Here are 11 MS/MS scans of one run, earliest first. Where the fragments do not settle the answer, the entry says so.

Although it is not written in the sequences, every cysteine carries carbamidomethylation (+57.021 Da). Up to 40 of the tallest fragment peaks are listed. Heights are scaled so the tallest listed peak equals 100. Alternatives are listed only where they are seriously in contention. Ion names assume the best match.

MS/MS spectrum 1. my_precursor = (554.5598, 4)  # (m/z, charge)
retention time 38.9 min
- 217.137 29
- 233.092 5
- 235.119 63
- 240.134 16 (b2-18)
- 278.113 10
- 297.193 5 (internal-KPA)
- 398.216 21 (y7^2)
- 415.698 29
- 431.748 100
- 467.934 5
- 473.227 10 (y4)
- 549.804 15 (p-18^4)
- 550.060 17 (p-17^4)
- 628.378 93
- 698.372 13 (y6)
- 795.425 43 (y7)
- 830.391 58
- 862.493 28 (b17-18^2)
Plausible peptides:
  EKDSKPAKPAKPAAPPKPLED via the M+1 peak | 0.60
  something else | 0.40

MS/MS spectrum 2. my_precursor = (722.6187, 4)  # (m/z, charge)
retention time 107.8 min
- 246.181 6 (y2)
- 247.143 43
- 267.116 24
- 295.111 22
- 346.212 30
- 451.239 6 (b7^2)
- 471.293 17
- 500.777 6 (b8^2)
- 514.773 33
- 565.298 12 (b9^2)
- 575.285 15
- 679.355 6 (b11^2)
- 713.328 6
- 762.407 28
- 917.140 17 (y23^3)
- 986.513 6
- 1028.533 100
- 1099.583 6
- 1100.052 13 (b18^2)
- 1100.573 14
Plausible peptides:
  HHRPPYLVEVEYPRQPAEPTDEVK via the M+1 peak | 0.70
  HHRPPYLVEVEYPREPAEPTDEVK | 0.20

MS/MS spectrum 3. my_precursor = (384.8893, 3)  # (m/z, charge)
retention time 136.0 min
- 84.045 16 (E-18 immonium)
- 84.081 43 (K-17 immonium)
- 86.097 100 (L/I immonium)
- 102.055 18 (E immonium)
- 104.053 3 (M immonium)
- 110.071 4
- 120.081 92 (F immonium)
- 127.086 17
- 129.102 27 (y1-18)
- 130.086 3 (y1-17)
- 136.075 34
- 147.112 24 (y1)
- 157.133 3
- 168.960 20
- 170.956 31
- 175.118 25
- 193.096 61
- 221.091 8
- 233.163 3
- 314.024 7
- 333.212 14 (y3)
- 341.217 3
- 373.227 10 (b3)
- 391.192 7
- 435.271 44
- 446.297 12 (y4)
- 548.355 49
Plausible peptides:
  KMLFGELSVK via the M+1 peak | 0.75
  something else | 0.25

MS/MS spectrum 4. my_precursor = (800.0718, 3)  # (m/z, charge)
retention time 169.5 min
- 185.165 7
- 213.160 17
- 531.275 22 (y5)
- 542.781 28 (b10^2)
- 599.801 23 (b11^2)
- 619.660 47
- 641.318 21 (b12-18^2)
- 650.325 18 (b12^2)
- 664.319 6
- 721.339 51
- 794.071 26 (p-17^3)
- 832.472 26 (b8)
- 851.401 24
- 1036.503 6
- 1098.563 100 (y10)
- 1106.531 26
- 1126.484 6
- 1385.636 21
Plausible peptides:
  SRGGLLTFHDNTPEDLLGAPMR via the M+1 peak | 0.60
  something else | 0.40

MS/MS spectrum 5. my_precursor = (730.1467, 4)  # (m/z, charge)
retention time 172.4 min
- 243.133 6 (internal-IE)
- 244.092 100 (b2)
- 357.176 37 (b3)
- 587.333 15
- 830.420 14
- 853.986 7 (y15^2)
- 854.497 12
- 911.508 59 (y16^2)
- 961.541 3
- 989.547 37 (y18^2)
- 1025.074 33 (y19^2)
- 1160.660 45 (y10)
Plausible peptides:
  DQIIEAAQAGVN(+0.98)GYVVKPFTAQVLKEK | 0.80
  something else | 0.20

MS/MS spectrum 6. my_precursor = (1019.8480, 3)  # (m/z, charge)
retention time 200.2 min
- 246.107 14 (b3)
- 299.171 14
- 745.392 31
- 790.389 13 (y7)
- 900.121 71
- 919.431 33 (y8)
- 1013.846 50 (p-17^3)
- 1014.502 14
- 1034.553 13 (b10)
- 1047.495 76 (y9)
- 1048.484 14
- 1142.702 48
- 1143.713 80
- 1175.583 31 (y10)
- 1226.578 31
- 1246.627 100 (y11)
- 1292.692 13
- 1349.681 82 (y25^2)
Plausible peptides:
  SGTLPTHQIVGMGEAFAIAKQEMAAENVR via the M+1 peak | 0.50
  SGTLPTHQIVGMGEAFAIAKQEMVAENAR via the M+1 peak | 0.40

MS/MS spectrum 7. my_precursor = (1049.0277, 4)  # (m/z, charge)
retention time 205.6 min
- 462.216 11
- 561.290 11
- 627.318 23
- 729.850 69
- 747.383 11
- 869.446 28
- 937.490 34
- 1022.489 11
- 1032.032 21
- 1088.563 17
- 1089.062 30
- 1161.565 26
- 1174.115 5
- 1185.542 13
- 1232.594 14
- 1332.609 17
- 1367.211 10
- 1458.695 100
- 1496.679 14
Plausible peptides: unknown

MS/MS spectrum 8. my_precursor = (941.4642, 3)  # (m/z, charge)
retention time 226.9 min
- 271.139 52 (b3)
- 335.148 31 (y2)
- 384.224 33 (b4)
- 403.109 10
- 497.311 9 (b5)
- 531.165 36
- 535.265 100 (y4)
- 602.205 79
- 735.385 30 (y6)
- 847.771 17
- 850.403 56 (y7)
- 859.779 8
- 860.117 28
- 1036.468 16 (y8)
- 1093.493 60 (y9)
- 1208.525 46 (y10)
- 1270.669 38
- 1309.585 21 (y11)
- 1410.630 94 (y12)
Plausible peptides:
  AAQLLTNAGTLASTVTTN(+0.98)GWDTVSICR | 0.90
Modified residues: deamidation on N18 | Backbone bonds with an ion: 12 of 26 | From protein: Protein OrfX2/OrfX3/P47 domain-containing protein (PP_2006, Q88LC9)

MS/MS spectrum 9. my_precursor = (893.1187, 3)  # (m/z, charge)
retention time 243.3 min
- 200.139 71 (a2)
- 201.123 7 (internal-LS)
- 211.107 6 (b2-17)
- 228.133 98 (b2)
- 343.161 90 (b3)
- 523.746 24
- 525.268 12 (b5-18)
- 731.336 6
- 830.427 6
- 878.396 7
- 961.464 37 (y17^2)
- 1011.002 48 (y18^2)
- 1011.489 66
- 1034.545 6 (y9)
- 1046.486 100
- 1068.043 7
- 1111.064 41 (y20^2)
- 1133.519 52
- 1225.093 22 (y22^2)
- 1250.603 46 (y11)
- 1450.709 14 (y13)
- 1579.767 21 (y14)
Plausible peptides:
  NLDLSIVDQVETVTDEESKAMAIR via the M+1 peak | 0.85
  NLDLSIVDQVETVTDEEAKAM(+15.99)AIR via the M+1 peak | 0.05
Modified residues: none | Backbone bonds with an ion: 9 of 23 | From protein: Cysteine synthase (cysK, Q88E95)

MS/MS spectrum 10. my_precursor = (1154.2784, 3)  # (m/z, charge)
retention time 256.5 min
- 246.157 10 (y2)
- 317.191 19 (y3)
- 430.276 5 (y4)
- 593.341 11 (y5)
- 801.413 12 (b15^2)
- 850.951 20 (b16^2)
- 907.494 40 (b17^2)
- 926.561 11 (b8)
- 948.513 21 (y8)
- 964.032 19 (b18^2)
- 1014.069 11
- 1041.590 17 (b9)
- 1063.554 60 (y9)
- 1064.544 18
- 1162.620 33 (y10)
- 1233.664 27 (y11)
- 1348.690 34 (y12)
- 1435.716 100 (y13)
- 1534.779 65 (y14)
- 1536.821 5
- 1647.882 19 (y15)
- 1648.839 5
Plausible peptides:
  TKDLLNKLN(+0.98)GMGLSDVLIVSDAVDQNLYLAAR | 0.90
Modified residues: deamidation on N9 | Backbone bonds with an ion: 16 of 31 | From protein: Large ribosomal subunit protein uL4 (rplD, Q88QN4)

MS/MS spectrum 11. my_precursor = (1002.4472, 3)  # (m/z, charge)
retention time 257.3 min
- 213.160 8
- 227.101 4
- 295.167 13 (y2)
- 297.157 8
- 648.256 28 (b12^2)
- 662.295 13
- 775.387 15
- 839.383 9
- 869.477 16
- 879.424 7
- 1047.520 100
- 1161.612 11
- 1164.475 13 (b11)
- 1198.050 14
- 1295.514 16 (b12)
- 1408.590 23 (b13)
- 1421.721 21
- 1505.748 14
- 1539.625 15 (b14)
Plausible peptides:
  GGEGAAREFCEMIMQAQGTLDSANANYL via the M+1 peak | 0.55
  something else | 0.45

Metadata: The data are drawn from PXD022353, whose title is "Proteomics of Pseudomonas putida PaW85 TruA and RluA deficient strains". The sample was prepared from Pseudomonas putida KT2440. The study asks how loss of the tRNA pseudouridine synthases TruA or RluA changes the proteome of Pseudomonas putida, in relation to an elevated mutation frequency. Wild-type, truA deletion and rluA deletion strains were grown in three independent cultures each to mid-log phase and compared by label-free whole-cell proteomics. Experimental condition: strain: PaW85 (KT2440 isogenic); material: whole cells; genotype: wild type; medium: M9 glucose + casamino acids; time: mid-log phase. Cleavage enzyme: trypsin. What were the spectra measured on? LTQ Orbitrap XL.